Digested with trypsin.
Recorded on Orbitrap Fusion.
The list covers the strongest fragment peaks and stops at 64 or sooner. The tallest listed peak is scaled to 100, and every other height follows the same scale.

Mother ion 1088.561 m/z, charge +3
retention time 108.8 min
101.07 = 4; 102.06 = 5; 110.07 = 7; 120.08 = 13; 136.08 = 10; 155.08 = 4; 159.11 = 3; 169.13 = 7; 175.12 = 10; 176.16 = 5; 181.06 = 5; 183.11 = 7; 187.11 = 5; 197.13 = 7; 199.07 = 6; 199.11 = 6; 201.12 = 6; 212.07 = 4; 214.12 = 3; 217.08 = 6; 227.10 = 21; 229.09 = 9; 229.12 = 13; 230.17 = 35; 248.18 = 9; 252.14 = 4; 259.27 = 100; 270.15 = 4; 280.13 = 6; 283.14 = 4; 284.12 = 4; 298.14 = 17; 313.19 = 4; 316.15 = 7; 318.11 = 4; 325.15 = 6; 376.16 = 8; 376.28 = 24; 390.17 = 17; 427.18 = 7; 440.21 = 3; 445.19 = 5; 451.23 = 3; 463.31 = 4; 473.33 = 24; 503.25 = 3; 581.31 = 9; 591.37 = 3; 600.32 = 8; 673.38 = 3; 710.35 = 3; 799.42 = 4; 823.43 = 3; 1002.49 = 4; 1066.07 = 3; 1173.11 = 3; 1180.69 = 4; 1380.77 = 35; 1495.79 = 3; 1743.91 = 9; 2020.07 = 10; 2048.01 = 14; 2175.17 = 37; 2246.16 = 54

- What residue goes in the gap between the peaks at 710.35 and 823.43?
  The residue matching the gap of 113.08 is leucine or isoleucine (L/I), residue mass 113.08.

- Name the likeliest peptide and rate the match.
  ESVEVNNFVPEYLTFDAEK(tmt)LEGTFTR
Estimated probability: 90%
Also possible: none close

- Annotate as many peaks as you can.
  175.12 (y1), 581.31 (y5), 710.35 (y6), 823.43 (y7), 1180.69 (y8), 1380.77 (y10), 1495.79 (y11), 1743.91 (y13), 2020.07 (y15), 2246.16 (y17), 1173.11 (y18++), 217.08 (b2), 316.15 (b3), 445.19 (b4), 199.07 (b2-H2O), 298.14 (b3-H2O), 427.18 (b4-H2O), 102.06 (a1), 376.16 (internal NNF), 390.17 (internal PEY), 503.25 (internal PEYL), 120.08 (immonium F), 136.08 (immonium Y), 230.17 (intact tag)

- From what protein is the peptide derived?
  Small ribosomal subunit protein uS4 (rpsD, P21466), residues 153 to 178.

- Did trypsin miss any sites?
  Yes; the enzyme missed 1, after K19.